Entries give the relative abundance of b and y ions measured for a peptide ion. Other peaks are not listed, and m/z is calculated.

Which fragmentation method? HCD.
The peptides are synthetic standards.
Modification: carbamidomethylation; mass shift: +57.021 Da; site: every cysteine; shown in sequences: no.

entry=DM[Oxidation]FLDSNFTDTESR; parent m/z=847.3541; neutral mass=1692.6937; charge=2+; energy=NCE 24
Mass	norm. int.	Annotation
175.1190	4	y1
262.1510	15	y2
263.0696	72	b2
391.1936	10	y3
410.1380	84	b3
492.2412	18	y4
523.2221	27	b4
607.2682	21	y5
638.2490	17	b5
642.7888	1	y11²⁺
708.3159	40	y6
716.3230	21	y12²⁺
725.2811	6	b6
789.8407	3	y13²⁺
839.3240	12	b7
855.3843	33	y7
969.4272	30	y8
986.3924	11	b8
1056.4592	51	y9
1087.4401	1	b9
1171.4862	100	y10
1284.5702	36	y11
1431.6387	25	y12
END

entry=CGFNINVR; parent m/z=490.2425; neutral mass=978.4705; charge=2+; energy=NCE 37
Mass	norm. int.	Annotation
175.1190	52	y1
218.0594	70	b2
274.1874	17	y2
365.1278	34	b3
388.2303	55	y3
479.1707	4	b4
501.3144	49	y4
592.2548	1	b5
615.3573	100	y5
762.4257	59	y6
819.4471	65	y7
END

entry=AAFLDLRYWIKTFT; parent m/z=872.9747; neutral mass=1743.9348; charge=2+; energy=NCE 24
Mass	norm. int.	Annotation
120.0655	1	y1
143.0815	4	b2
267.1339	8	y2
290.1499	24	b3
368.1816	8	y3
403.2340	4	b4
475.7584	1	b8²⁺
496.2766	48	y4
518.2609	8	b5
568.7980	6	b9²⁺
609.3607	11	y5
614.3478	10	y9²⁺
625.3400	4	b10²⁺
631.3450	2	b6
671.8613	2	y10²⁺
689.3875	9	b11²⁺
728.4034	5	y11²⁺
739.9114	100	b12²⁺
787.4461	10	b7
795.4399	3	y6
801.9376	8	y12²⁺
813.4456	43	b13²⁺
837.4561	2	y13²⁺
950.5094	11	b8
958.5033	2	y7
1114.6044	3	y8
1136.5887	23	b9
1227.6885	6	y9
1249.6729	65	b10
1342.7155	6	y10
1377.7678	23	b11
1455.7994	2	y11
1478.8154	2	b12
END

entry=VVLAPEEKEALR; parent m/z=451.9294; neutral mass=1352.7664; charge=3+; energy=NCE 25
Mass	norm. int.	Annotation
175.1190	1	y1
199.1441	18	b2
288.2030	1	y2
312.2282	2	b3
359.2401	1	y3
373.2138	1	y6²⁺
383.2653	1	b4
437.7351	1	y7²⁺
486.2614	100	y8²⁺
488.2827	3	y4
521.7800	28	y9²⁺
578.3220	78	y10²⁺
616.3777	3	y5
627.8563	16	y11²⁺
745.4203	4	y6
874.4629	2	y7
971.5156	10	y8
1042.5527	1	y9
END

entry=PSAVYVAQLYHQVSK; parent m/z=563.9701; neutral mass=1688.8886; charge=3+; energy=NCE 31
Mass	norm. int.	Annotation
147.1128	34	y1
185.0921	71	b2
234.1448	62	y2
256.1292	77	b3
299.6690	16	y5²⁺
333.2133	18	y3
355.1976	57	b4
381.2007	21	y6²⁺
437.7427	16	y7²⁺
461.2718	35	y4
501.7720	14	y8²⁺
518.2609	64	b5
537.2905	53	y9²⁺
586.8248	43	y10²⁺
598.3307	75	y5
617.3293	59	b6
668.3564	100	y11²⁺
679.3486	12	b12²⁺
688.3665	20	b7
717.8906	38	y12²⁺
753.4092	55	y13²⁺
761.3940	85	y6
772.3988	5	b14²⁺
796.9252	94	y14²⁺
816.4250	19	b8
874.4781	57	y7
929.5091	5	b9
1002.5367	33	y8
1073.5739	67	y9
1172.6422	23	y10
1335.7056	14	y11
END

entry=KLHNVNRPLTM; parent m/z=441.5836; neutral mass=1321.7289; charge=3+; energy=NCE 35
Mass	norm. int.	Annotation
150.0583	100	y1
190.1263	3	b3²⁺
242.1863	6	b2
247.1477	9	b4²⁺
251.1060	33	y2
296.6819	4	b5²⁺
309.1756	1	y5²⁺
353.7034	1	b6²⁺
379.2452	20	b3
415.7313	1	y7²⁺
431.7539	24	b7²⁺
461.2428	4	y4
480.2803	15	b8²⁺
493.2881	8	b4
536.8223	45	b9²⁺
541.2822	5	y9²⁺
587.3462	16	b10²⁺
592.3566	3	b5
597.8242	2	y10²⁺
617.3439	7	y5
706.3995	1	b6
731.3868	38	y6
830.4553	7	y7
862.5006	1	b7
944.4982	6	y8
END

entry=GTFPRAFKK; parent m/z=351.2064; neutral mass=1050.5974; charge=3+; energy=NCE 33
Mass	norm. int.	Annotation
147.1128	82	y1
159.0764	26	b2
275.2078	11	y2
373.7372	100	y6²⁺
447.2714	33	y7²⁺
453.2532	2	b8²⁺
493.3133	6	y4
649.4144	5	y5
746.4672	32	y6
END

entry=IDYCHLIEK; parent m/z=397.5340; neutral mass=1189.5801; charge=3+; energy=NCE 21
Mass	norm. int.	Annotation
147.1128	4	y1
229.1183	6	b2
251.6654	1	y4²⁺
276.1554	3	y2
320.1949	1	y5²⁺
345.1392	1	b5²⁺
389.2395	3	y3
400.2102	7	y6²⁺
401.6812	1	b6²⁺
481.7419	31	y7²⁺
502.3235	3	y4
522.7446	1	b8²⁺
539.2553	100	y8²⁺
639.3824	6	y5
689.2712	3	b5
799.4131	6	y6
802.3552	3	b6
END

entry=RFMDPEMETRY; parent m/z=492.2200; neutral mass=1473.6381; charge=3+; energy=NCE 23
Mass	norm. int.	Annotation
182.0812	29	y1
275.6258	5	b4²⁺
284.6399	1	y4²⁺
304.1768	2	b2
324.1521	15	b5²⁺
338.1823	14	y2
350.1602	31	y5²⁺
388.6734	11	b6²⁺
435.2173	10	b3
439.2299	35	y3
454.1937	20	b7²⁺
463.2078	19	y7²⁺
518.7150	2	b8²⁺
520.7213	2	y8²⁺
550.2442	100	b4
568.2725	73	y4
647.2894	45	b10²⁺
647.2970	45	b5
699.3130	90	y5
776.3396	78	b6
828.3557	8	y6
907.3801	8	b7
925.4084	2	y7
END

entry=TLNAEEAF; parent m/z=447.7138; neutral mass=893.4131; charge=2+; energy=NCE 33
Mass	norm. int.	Annotation
166.0863	100	y1
215.1390	20	b2
237.1234	12	y2
329.1819	10	b3
400.2191	10	b4
529.2617	3	b5
END